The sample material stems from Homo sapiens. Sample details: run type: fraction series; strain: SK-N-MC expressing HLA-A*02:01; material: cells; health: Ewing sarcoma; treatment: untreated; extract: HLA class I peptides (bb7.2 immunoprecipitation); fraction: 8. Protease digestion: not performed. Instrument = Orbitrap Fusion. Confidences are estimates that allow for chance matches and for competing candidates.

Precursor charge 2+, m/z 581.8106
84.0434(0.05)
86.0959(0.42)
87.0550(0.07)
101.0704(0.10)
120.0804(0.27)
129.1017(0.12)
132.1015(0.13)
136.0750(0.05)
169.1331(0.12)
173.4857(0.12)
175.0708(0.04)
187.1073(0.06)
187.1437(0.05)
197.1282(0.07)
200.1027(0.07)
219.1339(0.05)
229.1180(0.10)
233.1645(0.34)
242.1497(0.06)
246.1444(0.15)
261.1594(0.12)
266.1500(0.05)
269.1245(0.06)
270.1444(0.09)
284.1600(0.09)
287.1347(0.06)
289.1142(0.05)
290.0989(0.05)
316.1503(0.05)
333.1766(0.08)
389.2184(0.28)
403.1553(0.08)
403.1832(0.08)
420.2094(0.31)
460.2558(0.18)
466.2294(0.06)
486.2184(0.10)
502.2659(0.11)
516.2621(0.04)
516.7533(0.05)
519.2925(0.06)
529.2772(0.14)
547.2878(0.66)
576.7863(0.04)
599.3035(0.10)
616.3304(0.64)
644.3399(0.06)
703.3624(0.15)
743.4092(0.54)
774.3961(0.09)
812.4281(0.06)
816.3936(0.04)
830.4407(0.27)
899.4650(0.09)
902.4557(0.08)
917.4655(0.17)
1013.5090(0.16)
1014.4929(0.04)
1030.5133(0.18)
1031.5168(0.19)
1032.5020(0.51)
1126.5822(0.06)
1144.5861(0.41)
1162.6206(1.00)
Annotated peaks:
132.1015  y1 +L
246.1444  y2 +N
333.1766  y3 +S
420.2094  y4 +S
616.3304  y6 +PV
703.3624  y7 +S
774.3961  y8 +A
902.4557  y9 +Q
261.1594  b2 +FI
389.2184  b3 +Q
460.2558  b4 +A
547.2878  b5 +S
644.3399  b6 +P
743.4092  b7 +V
830.4407  b8 +S
917.4655  b9 +S
1031.5168  b10 +N
229.1180  y2-NH3
316.1503  y3-NH3
403.1832  y4-NH3
599.3035  y6-NH3
529.2772  b5-H2O
812.4281  b8-H2O
899.4650  b9-H2O
1013.5090  b10-H2O
1014.4929  b10-NH3
233.1645  a2
519.2925  a5
169.1331  internal PV-CO
175.0708  internal SS
187.1073  internal VS
197.1282  internal PV
200.1027  internal QA
242.1497  internal IQ
266.1500  internal SPV-H2O
269.1245  internal QAS-H2O
284.1600  internal SPV
287.1347  internal QAS
289.1142  internal SSN
84.0434  Imm-Q-NH3
86.0959  Imm-L/I
87.0550  Imm-N
101.0704  Imm-Q
120.0804  Imm-F
Proposed peptide: FIQASPVSSNL
Estimated confidence: high
Not ruled out: none
Modified residues: none
Chemical formula: C52H83N13O17
Monoisotopic mass: 1161.6030 Da
Precursor mass error: +3.1 ppm
Intensity explained: 68%
Cleavages seen: 9 of 10
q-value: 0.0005
Protein match: Tyrosine-protein phosphatase non-receptor type 14 (PTPN14, Q15678)
Residues whose order the peaks leave open: F1-I2